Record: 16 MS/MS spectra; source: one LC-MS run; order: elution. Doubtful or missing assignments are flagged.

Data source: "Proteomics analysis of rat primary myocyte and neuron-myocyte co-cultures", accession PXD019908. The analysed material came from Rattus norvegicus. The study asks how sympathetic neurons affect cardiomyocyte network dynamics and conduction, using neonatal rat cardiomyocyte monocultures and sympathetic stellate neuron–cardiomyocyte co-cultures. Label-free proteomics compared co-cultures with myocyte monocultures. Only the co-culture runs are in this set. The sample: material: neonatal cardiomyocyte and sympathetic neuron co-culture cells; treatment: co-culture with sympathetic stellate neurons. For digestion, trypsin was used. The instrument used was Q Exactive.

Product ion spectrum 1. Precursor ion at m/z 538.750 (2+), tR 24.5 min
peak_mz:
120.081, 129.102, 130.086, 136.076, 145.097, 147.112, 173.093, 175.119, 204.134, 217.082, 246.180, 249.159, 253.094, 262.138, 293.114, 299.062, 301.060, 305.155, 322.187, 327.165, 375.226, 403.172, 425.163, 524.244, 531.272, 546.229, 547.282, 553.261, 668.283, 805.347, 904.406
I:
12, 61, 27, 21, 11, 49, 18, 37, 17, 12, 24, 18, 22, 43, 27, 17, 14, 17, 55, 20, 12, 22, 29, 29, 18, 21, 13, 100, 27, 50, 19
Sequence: ATVHDPETGK with a sodium ion in place of a proton (+21.982 Da) (unlocalised) (90%)
Marked peaks: 129.102 is y1-H2O, 130.086 is y1-NH3, 145.097 is a2, 147.112 is y1, 173.093 is b2, 204.134 is y2, 253.094 is int(HD), 403.172 is y7++, 524.244 is b5, 553.261 is y5, 668.283 is y6, 805.347 is y7, 904.406 is y8

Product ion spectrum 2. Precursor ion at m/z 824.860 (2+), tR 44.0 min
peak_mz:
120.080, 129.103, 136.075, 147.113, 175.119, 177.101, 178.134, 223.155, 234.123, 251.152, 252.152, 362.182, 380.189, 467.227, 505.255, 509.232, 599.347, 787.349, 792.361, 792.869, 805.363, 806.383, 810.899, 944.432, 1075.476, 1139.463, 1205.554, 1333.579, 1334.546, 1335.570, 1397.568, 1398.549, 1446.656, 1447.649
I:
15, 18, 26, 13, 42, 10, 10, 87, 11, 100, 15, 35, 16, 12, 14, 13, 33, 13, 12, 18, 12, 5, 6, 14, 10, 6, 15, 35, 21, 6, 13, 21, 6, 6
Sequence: HLEEM(+15.99)GVSEDMQAR selected as M+1 (75%)
Marked peaks: 175.119 is y1, 223.155 is a2, 251.152 is b2, 362.182 is b3-H2O, 380.189 is b3, 505.255 is y4, 509.232 is b4, 792.361 is precursor-CH4SO++, 792.869 is precursor-CH4SO++ isotope, 1075.476 is y10-CH4SO, 1139.463 is y10, 1397.568 is y12, 1446.656 is y13-CH4SO, 1447.649 is y13-CH4SO isotope

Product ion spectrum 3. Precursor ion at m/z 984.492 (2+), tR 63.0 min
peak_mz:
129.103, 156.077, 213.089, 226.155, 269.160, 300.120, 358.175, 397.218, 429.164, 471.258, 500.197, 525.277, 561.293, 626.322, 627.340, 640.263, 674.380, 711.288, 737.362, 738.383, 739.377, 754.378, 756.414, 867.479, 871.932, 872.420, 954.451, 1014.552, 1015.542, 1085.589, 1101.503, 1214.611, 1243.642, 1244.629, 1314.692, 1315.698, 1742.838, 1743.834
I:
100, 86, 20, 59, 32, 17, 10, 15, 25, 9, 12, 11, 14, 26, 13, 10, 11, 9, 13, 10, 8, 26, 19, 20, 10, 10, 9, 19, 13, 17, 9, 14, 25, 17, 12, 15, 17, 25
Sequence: PKPDSEAGTAFIQTQQLH (99%)
Modifications: none
Bonds covered: 12 of 17
Termini: one end was not made by the enzyme
Marked peaks: 156.077 is y1, 213.089 is int(PD), 226.155 is b2, 269.160 is y2, 300.120 is int(PDS), 358.175 is int(QTQ), 397.218 is y3, 429.164 is int(PDSE), 471.258 is int(IQTQ), 500.197 is int(PDSEA), 525.277 is b5, 626.322 is y5, 737.362 is y6-NH3, 754.378 is y6, 867.479 is y7, 871.932 is y16++, 954.451 is b10, 1014.552 is y8, 1085.589 is y9, 1101.503 is b11, 1214.611 is b12, 1243.642 is y11, 1314.692 is y12, 1315.698 is y12 isotope, 1742.838 is y16, 1743.834 is y16 isotope

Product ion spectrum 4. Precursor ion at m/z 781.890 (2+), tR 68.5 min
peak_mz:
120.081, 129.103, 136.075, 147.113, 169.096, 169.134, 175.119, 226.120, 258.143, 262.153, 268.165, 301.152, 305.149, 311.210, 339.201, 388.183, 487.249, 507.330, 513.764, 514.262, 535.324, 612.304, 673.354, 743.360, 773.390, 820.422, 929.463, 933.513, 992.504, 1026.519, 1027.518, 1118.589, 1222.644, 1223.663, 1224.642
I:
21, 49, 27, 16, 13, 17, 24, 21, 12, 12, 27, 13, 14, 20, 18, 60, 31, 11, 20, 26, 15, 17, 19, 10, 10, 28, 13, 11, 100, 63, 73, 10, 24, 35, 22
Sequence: KDNSGQIFSVVSN(-17.03)GK (70%)
Marked peaks: 120.081 is F immonium, 129.103 is y1-H2O, 147.113 is y1, 226.120 is b2-H2O, 301.152 is y3, 388.183 is y4, 487.249 is y5, 673.354 is y7, 743.360 is b7, 773.390 is precursor-NH3++, 820.422 is y8, 933.513 is y9, 1118.589 is y11

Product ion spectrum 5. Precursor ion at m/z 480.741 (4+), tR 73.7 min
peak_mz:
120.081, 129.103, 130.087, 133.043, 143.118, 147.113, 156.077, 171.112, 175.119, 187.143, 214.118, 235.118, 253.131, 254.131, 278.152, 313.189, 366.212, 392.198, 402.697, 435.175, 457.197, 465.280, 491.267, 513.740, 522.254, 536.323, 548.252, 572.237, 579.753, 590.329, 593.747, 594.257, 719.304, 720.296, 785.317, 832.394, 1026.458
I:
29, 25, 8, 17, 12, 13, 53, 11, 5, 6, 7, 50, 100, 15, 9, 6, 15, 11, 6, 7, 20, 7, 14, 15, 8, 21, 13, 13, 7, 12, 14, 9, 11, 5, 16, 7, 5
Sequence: KTC(+57.02)EEHQLC(+57.02)VVAVLPH (99%)
Modifications: carbamidomethylation on C3 and carbamidomethylation on C9
Bonds covered: 9 of 15
Termini: one end was not made by the enzyme
Marked peaks: 133.043 is C(cam) immonium, 143.118 is int(VA-CO), 156.077 is y1, 171.112 is int(VA), 235.118 is y2-H2O, 253.131 is y2, 366.212 is y3, 457.197 is b7++, 465.280 is y4, 513.740 is b8++, 536.323 is y5, 593.747 is b9++, 785.317 is b6, 1026.458 is b8

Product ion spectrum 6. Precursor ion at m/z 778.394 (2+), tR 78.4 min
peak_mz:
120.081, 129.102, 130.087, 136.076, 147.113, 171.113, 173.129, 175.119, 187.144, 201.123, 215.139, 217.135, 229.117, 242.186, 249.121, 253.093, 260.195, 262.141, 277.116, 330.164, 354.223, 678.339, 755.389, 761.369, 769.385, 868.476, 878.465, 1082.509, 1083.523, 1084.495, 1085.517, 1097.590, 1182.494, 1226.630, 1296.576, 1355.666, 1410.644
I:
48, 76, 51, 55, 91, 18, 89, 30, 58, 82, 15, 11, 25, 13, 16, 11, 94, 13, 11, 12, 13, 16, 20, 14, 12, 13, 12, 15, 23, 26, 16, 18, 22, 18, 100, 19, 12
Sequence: SLEETQLALSSDLK, carrying a sodium ion in place of a proton (+21.982 Da) at an undetermined site (90%)
Marked peaks: 129.102 is y1-H2O, 130.087 is y1-NH3, 147.113 is y1, 173.129 is a2, 201.123 is b2, 242.186 is y2-H2O, 260.195 is y2, 330.164 is b3, 678.339 is y12++, 755.389 is y7, 769.385 is precursor-H2O++, 868.476 is y8, 1097.590 is y10, 1226.630 is y11, 1296.576 is b12, 1355.666 is y12

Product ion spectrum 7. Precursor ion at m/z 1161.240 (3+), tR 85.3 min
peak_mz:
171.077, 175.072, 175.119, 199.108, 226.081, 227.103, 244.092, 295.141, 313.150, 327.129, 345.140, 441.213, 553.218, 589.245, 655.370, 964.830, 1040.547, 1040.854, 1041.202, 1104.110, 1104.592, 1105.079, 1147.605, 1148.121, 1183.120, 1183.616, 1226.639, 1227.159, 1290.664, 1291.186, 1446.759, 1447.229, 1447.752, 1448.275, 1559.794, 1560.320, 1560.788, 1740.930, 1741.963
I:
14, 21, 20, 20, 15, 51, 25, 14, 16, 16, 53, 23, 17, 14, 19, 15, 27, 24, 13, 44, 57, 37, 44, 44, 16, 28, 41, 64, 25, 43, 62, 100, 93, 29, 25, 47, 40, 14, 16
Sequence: SSSTPEPSQQSASPLSAAESLESPGSNRPVVAGLR selected as M+1 (85%)
Modifications: none
Bonds covered: 10 of 34
Marked peaks: 175.072 is b2, 175.119 is y1, 244.092 is b3-H2O, 295.141 is int(PSQ-H2O), 313.150 is int(PSQ), 345.140 is b4-H2O, 589.245 is b6, 655.370 is y13++, 1104.110 is y22++, 1147.605 is y23++, 1183.120 is y24++, 1183.616 is y24++ isotope, 1226.639 is y25++, 1290.664 is y26++, 1446.759 is y29++, 1559.794 is y31++

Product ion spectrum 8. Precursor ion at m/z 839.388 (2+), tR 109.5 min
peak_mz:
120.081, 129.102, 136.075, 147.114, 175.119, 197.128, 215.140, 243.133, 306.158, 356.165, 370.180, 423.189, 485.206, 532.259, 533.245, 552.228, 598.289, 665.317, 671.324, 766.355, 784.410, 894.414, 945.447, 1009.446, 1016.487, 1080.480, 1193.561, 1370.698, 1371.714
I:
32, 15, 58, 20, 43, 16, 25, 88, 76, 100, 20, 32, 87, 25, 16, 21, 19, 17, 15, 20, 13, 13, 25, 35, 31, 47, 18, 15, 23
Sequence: C(+39.99)VLELADQTLEM(+15.99)EK (70%)
Marked peaks: 129.102 is y1-H2O, 147.114 is y1, 197.128 is int(TL-H2O), 215.140 is int(TL), 243.133 is int(LE), 356.165 is b3, 423.189 is y3, 485.206 is b4, 552.228 is y4, 598.289 is b5, 665.317 is y5, 766.355 is y6, 894.414 is y7, 945.447 is y8-CH4SO, 1009.446 is y8, 1016.487 is y9-CH4SO, 1080.480 is y9, 1193.561 is y10

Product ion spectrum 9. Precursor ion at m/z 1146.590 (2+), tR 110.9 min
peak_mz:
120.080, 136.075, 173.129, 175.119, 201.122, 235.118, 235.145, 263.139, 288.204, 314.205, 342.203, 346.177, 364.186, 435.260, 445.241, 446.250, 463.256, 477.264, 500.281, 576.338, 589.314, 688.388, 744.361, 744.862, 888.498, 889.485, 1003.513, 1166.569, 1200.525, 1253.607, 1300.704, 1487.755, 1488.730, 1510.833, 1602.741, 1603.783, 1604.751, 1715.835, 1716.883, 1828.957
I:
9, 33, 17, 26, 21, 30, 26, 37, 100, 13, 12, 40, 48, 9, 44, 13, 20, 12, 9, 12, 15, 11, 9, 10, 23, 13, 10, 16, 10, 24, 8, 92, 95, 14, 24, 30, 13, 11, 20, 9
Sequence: YVTVLLDPHSYDTVVWDLR selected as M+1 (99%)
Modifications: none
Bonds covered: 14 of 18
Marked peaks: 136.075 is Y immonium, 173.129 is int(VT-CO), 175.119 is y1, 201.122 is int(VT), 235.118 is int(PH), 235.145 is a2, 263.139 is b2, 288.204 is y2, 314.205 is int(TVL), 342.203 is int(LLD), 346.177 is b3-H2O, 364.186 is b3, 435.260 is a4, 445.241 is b4-H2O, 463.256 is b4, 576.338 is b5, 589.314 is y4, 688.388 is y5, 744.361 is y12++, 744.862 is y12++ isotope, 888.498 is y7, 1003.513 is y8, 1166.569 is y9, 1253.607 is y10, 1487.755 is y12, 1602.741 is y13, 1603.783 is b14, 1715.835 is y14, 1828.957 is y15

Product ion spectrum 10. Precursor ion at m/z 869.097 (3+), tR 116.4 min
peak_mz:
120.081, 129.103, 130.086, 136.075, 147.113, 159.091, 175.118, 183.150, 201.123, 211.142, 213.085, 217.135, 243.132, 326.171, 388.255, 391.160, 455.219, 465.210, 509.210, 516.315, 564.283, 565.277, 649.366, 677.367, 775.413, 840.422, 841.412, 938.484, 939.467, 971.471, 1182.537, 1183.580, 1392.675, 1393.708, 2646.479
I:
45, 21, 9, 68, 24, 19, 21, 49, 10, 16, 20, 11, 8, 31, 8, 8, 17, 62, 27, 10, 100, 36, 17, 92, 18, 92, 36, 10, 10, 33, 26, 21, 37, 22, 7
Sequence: (+27.99)-HGLEVIYMIEPIDEYC(+57.02)VQQLK (85%)
Modifications: formylation on the N-terminus and carbamidomethylation on C16
Bonds covered: 12 of 20
Marked peaks: 129.103 is y1-H2O, 130.086 is y1-NH3, 136.075 is Y immonium, 147.113 is y1, 183.150 is int(PI-CO), 211.142 is int(PI), 243.132 is int(LE), 326.171 is int(PID), 388.255 is y3, 465.210 is b4, 516.315 is y4, 564.283 is b5, 649.366 is a6, 677.367 is b6, 775.413 is y6, 840.422 is b7, 938.484 is y7, 971.471 is b8, 1182.537 is y9, 1183.580 is y19-NH3++, 1392.675 is y11

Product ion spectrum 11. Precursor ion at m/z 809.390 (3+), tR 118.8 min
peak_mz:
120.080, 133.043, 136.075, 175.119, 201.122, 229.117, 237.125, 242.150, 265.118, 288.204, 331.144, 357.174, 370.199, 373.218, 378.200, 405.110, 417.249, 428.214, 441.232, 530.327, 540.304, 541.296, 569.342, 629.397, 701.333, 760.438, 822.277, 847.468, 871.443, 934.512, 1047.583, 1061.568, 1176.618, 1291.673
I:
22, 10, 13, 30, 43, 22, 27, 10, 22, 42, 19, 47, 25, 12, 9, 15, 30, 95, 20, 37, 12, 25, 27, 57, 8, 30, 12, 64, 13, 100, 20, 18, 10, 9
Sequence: DLQAIC(+57.02)GLSC(+57.02)DELSSM(+15.99)VLELR selected as M+1 (99%)
Modifications: carbamidomethylation on C6, carbamidomethylation on C10 and oxidation on M16
Bonds covered: 11 of 20
Marked peaks: 133.043 is C(cam) immonium, 175.119 is y1, 201.122 is a2, 229.117 is b2, 242.150 is int(LQ), 288.204 is y2, 331.144 is int(IC(+57.02)G), 357.174 is b3, 405.110 is int(C(+57.02)DE), 417.249 is y3, 428.214 is b4, 530.327 is y4, 541.296 is b5, 629.397 is y5, 701.333 is b6, 871.443 is b8

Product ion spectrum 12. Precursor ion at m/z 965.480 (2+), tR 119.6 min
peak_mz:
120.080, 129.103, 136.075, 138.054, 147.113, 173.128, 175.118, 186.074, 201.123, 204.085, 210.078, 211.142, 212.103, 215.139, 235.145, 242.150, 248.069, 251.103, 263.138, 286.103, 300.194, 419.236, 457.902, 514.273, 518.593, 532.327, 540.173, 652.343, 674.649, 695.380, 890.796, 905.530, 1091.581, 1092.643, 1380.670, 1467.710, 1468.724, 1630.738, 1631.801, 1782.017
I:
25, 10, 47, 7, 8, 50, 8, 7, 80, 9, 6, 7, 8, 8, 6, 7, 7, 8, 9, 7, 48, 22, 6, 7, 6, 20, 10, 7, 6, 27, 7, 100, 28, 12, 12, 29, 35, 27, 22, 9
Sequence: SIVYSC(+57.02)EWPLYLRPF (99%)
Modifications: carbamidomethylation on C6
Bonds covered: 9 of 14
Termini: one end was not made by the enzyme
Marked peaks: 120.080 is F immonium, 136.075 is Y immonium, 173.128 is a2, 201.123 is b2, 211.142 is int(PL), 248.069 is int(SC(+57.02)), 251.103 is int(YS), 263.138 is y2, 300.194 is b3, 419.236 is y3, 532.327 is y4, 540.173 is int(YSC(+57.02)E), 695.380 is y5, 905.530 is y7, 1380.670 is y10, 1467.710 is y11, 1468.724 is y11 isotope

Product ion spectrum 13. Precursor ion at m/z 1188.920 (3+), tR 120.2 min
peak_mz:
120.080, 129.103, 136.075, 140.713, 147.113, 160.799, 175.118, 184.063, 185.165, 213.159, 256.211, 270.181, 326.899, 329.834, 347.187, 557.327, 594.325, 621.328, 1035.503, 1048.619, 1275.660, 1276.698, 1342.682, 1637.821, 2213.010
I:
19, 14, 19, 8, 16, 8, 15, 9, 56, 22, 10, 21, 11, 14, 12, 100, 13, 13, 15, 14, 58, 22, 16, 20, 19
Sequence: VLGTDGLFLFSSLDTDQDSYISPEEFKPIAEK selected as M+3 (40%) or VLGTDGLFLFSSLDTDQ(+0.98)DSYISPEEFKPIAEK selected as M+2 (15%)
Marked peaks (best match): 120.080 is F immonium, 129.103 is y1-H2O, 136.075 is Y immonium, 147.113 is y1, 185.165 is a2, 213.159 is b2, 270.181 is b3, 347.187 is y3, 557.327 is y5, 594.325 is y10++, 1637.821 is y14

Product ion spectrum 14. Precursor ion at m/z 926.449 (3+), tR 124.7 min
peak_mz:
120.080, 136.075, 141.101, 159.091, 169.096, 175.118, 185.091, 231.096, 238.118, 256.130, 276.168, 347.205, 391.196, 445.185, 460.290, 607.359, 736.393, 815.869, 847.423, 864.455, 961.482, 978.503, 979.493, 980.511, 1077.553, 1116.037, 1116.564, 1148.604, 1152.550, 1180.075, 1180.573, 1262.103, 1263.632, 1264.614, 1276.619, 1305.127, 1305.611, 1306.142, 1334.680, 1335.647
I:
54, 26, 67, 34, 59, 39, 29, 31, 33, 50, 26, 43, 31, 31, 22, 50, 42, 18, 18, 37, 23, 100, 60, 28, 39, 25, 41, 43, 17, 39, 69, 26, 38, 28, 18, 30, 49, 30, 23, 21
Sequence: APSYGAGELLDFSLADAVNQEFLATR and a sodium ion in place of a proton (+21.982 Da), position not fixed by the fragments (90%)
Marked peaks: 120.080 is F immonium, 136.075 is Y immonium, 141.101 is a2, 169.096 is b2, 175.118 is y1, 185.091 is int(PS), 238.118 is b3-H2O, 256.130 is b3, 276.168 is y2, 347.205 is y3, 460.290 is y4, 607.359 is y5, 736.393 is y6, 847.423 is y7-NH3, 864.455 is y7, 961.482 is y8-NH3, 978.503 is y8, 1077.553 is y9, 1116.037 is y20++, 1148.604 is y10, 1180.075 is y22++, 1180.573 is y22++ isotope, 1263.632 is y11, 1305.127 is y24++, 1334.680 is y12

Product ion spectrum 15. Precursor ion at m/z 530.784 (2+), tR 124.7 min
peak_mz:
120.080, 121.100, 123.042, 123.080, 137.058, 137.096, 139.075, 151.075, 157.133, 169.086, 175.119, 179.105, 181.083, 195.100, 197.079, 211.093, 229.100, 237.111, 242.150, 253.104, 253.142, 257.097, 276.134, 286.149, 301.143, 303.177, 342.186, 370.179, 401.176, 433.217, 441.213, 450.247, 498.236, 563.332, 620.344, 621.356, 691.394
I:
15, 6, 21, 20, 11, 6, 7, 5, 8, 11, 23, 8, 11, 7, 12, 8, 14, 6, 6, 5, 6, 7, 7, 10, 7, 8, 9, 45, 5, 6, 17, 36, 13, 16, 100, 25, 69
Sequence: C(+39.99)LLAGLFQR (75%)
Marked peaks: 120.080 is F immonium, 175.119 is y1, 229.100 is a2, 242.150 is int(LAG), 257.097 is b2, 276.134 is int(FQ), 286.149 is y2-NH3, 303.177 is y2, 342.186 is a3, 370.179 is b3, 433.217 is y3-NH3, 441.213 is b4, 450.247 is y3, 498.236 is b5, 563.332 is y4, 620.344 is y5, 691.394 is y6

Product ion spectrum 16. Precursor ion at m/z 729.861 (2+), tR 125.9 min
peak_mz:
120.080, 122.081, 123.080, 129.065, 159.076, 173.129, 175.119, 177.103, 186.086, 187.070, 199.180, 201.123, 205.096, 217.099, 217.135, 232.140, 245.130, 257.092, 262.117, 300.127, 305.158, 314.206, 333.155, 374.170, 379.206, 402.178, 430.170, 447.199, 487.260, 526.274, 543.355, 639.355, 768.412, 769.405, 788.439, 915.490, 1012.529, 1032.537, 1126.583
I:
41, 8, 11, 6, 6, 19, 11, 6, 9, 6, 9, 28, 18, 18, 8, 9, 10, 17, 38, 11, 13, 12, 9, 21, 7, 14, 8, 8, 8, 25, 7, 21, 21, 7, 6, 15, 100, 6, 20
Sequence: FGGANPFEIFFGR (99%)
Modifications: none
Bonds covered: 11 of 12
Termini: one end was not made by the enzyme
Marked peaks: 120.080 is F immonium, 129.065 is int(GA), 175.119 is y1, 177.103 is a2, 186.086 is int(AN), 205.096 is b2, 217.135 is int(PF-CO), 232.140 is y2, 245.130 is int(PF), 262.117 is b3, 333.155 is b4, 374.170 is int(PFE), 379.206 is y3, 430.170 is b5-NH3, 447.199 is b5, 526.274 is y4, 639.355 is y5, 768.412 is y6, 915.490 is y7, 1012.529 is y8, 1126.583 is y9